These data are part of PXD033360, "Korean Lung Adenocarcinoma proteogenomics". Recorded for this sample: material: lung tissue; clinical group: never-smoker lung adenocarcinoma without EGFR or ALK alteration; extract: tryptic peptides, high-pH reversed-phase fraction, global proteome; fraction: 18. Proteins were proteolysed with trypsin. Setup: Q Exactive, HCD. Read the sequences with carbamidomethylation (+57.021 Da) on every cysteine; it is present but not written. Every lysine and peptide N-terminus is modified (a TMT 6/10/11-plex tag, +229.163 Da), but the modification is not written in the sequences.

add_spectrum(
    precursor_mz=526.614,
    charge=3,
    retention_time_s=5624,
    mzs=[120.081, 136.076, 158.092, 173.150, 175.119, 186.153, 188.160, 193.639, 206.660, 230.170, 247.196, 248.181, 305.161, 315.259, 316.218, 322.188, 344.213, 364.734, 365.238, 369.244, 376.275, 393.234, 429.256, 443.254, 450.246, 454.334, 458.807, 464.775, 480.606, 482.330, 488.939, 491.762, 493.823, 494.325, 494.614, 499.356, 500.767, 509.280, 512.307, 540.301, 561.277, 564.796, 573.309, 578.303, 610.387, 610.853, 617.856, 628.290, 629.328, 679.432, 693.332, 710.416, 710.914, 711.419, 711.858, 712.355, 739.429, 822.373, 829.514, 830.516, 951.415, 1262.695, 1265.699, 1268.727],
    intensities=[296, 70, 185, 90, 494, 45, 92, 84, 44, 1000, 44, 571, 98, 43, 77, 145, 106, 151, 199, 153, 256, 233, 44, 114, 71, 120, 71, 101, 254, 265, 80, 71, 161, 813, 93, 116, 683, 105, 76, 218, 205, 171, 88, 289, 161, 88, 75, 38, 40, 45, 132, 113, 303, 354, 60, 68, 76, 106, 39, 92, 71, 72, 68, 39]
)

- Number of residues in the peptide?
  Its length is 10 residues.

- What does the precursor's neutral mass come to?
  1576.820 Da [(m/z − 1.00728) × 3].

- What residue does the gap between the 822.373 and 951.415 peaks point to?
  The two peaks differ by 129.042; this matches glutamate (E), residue mass 129.043.

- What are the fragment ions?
  175.119 -> y1, 322.188 -> y2, 450.246 -> y3, 578.303 -> y4, 693.332 -> y5, 822.373 -> y6, 951.415 -> y7, 193.639 -> b1²⁺, 499.356 -> b2, 443.254 -> b5²⁺, 500.767 -> b6²⁺, 564.796 -> b7²⁺, 158.092 -> y1-NH3, 305.161 -> y2-NH3, 561.277 -> y4-NH3, 482.330 -> b2-NH3, 610.387 -> b3-NH3, 739.429 -> b4-NH3, 491.762 -> b6-H2O²⁺, 120.081 -> F immonium, 230.170 -> cleaved tag

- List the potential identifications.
  RLQEEDQQFR
Conf.: near certain, 99%

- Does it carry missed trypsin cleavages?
  Yes; the enzyme missed 1, after R1.

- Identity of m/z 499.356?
  The m/z 499.356 peak is b2, meaning the first 2 residues (RL), charge 1+.